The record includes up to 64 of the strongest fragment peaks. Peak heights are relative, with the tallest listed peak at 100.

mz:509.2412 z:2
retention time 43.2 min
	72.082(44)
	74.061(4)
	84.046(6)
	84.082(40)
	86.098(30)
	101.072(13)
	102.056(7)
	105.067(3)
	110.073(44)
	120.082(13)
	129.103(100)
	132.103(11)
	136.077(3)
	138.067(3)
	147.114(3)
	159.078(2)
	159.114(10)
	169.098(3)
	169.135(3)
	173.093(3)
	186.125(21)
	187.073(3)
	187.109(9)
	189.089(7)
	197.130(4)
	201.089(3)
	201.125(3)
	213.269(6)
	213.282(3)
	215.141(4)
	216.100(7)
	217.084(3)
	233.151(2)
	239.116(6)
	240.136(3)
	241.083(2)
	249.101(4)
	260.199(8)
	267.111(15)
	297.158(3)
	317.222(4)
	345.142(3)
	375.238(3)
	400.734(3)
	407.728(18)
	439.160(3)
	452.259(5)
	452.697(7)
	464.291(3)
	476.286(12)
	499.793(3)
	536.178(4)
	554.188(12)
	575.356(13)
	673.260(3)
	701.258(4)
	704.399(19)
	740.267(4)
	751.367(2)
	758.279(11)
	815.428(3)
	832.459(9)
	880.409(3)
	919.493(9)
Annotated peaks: {"y1": 132.10, "y2": 260.20, "y3": 317.22, "y4": 464.29, "y7": 751.37, "y8": 880.41, "b2": 267.11, "b4": 439.16, "b5": 554.19, "b6": 701.26, "b7": 758.28, "b2-H2O": 249.10, "b5-H2O": 536.18, "b7-H2O": 740.27, "a2": 239.12, "a6": 673.26, "Imm-E-H2O": 84.05, "Imm-K-NH3": 84.08, "Imm-L/I": 86.10, "Imm-E": 102.06, "Imm-H": 110.07, "Imm-F": 120.08}
Ranking:
1. HEGDDFGKL 99%
Modified residues: none; Calculated monoisotopic mass: 1016.4563 Da; Precursor error: +11.3 ppm; Share of listed intensity explained: 38%; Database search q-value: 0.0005; Protein match: Rap guanine nucleotide exchange factor 4 (RAPGEF4, Q8WZA2); Neutral mass: 1016.468 Da; Order taken from the database: G3-D4
Likely co-fragmented peptide: VSQEVTRSL (2+, m/z 509.79): b2 187.11, y3 375.24, y4 476.29, y5 575.36, y6 704.40, y7 832.46, y8 919.49

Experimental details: Material from Homo sapiens was analysed. No protease step here; the peptides were measured undigested. Mass spectrometer: Q Exactive HF. Fragmentation method: HCD.